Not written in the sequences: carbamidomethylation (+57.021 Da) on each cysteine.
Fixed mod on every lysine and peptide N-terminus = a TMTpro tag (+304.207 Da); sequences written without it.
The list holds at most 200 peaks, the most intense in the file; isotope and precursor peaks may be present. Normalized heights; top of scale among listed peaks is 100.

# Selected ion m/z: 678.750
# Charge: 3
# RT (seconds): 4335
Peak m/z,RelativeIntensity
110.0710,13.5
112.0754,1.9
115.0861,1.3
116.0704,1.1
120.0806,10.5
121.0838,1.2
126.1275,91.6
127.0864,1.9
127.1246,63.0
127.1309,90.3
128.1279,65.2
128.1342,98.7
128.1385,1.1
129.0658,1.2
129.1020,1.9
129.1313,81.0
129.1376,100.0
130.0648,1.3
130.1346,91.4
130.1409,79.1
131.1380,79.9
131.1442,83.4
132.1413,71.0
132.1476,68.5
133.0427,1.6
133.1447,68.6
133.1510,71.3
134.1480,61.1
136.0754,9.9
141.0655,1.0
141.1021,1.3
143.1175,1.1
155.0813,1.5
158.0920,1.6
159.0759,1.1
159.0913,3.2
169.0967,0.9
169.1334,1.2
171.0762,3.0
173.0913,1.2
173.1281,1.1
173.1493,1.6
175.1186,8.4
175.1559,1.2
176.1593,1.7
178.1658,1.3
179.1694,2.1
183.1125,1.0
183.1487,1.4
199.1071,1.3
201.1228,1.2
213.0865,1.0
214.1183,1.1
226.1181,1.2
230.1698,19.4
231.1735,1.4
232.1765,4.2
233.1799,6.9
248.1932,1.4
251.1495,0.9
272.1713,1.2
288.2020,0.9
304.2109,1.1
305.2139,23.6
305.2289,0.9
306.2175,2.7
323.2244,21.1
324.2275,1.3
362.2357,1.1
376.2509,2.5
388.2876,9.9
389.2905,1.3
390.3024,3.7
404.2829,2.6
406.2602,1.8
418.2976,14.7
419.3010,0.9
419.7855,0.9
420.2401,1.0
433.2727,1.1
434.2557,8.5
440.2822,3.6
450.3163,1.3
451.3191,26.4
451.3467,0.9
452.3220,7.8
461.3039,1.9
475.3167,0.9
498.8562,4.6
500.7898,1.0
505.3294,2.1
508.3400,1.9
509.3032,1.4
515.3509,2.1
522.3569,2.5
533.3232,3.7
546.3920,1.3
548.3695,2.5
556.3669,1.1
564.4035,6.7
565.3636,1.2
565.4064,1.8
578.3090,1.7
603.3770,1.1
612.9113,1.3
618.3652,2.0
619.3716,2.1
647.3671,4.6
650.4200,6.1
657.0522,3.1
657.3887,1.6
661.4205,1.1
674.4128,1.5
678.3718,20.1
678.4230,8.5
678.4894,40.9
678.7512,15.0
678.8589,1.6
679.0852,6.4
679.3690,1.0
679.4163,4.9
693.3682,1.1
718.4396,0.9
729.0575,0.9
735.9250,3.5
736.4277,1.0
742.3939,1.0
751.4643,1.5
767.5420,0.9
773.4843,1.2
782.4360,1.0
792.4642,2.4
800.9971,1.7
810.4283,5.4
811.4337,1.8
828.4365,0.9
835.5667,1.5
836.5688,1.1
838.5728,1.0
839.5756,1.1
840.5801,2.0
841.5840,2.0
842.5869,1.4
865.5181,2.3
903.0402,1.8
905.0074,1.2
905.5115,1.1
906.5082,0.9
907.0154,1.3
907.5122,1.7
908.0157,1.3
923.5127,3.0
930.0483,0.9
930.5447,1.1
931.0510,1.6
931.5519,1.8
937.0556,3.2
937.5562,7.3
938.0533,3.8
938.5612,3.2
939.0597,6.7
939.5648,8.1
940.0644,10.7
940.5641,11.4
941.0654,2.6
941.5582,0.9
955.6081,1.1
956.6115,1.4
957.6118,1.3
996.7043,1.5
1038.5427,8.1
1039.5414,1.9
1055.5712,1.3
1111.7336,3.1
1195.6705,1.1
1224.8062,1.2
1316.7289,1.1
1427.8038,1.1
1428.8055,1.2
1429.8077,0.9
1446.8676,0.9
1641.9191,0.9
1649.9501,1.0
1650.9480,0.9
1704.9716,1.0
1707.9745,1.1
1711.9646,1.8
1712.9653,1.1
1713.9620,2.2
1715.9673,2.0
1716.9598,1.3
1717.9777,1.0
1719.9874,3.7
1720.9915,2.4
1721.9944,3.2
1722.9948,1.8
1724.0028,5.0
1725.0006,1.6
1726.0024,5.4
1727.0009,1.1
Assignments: 451.3191 -> y_1; 564.4035 -> y_2; 996.7043 -> y_3; 498.8562 -> y_3²⁺; 1111.7336 -> y_4; 556.3669 -> y_4²⁺; 1224.8062 -> y_5; 612.9113 -> y_5²⁺; 751.4643 -> y_7²⁺; 800.9971 -> y_8²⁺; 434.2557 -> b_1; 533.3232 -> b_2; 647.3671 -> b_3; 810.4283 -> b_4; 923.5127 -> b_5; 1038.5427 -> b_6; 735.9250 -> b_7²⁺; 792.4642 -> b_8²⁺; 546.3920 -> y_2-H2O; 406.2602 -> a_1; 505.3294 -> a_2; 619.3716 -> a_3; 782.4360 -> a_4; 678.7512 -> prec³⁺; 661.4205 -> IDK internal; 136.0754 -> imm. Y; 305.2139 -> tag ion; 126.1275 -> reporter ion; 127.1246 -> reporter ion; 127.1309 -> reporter ion; 128.1279 -> reporter ion; 128.1342 -> reporter ion; 128.1385 -> reporter ion; 129.1313 -> reporter ion; 129.1376 -> reporter ion; 130.1346 -> reporter ion; 130.1409 -> reporter ion; 131.1380 -> reporter ion; 131.1442 -> reporter ion; 132.1413 -> reporter ion; 132.1476 -> reporter ion; 133.1447 -> reporter ion; 133.1510 -> reporter ion; 134.1480 -> reporter ion; 306.2175 -> tag ion iso1; 452.3220 -> y_1 iso1; 565.4064 -> y_2 iso1; 679.0852 -> prec³⁺ iso1; 679.4163 -> prec³⁺ iso2; 736.4277 -> b_7²⁺ iso1; 811.4337 -> b_4 iso1; 1039.5414 -> b_6 iso1
Candidate peptides:
1. EVNYIDKIK [high]
Modified residues: only the fixed ones | Elemental formula: C75[13C]21H159N15[15N]6O25 | Theoretical neutral mass: 2033.2343 Da | Backbone bonds with an ion: 8 of 8 | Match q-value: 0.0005 | Species: Homo sapiens | Precursor neutral mass: 2033.228 Da | Order not fixed by the main ion series: none

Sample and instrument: Sample from Homo sapiens. The proteins underwent trypsin digestion. How were the spectra acquired? On Orbitrap Exploris 480, using HCD.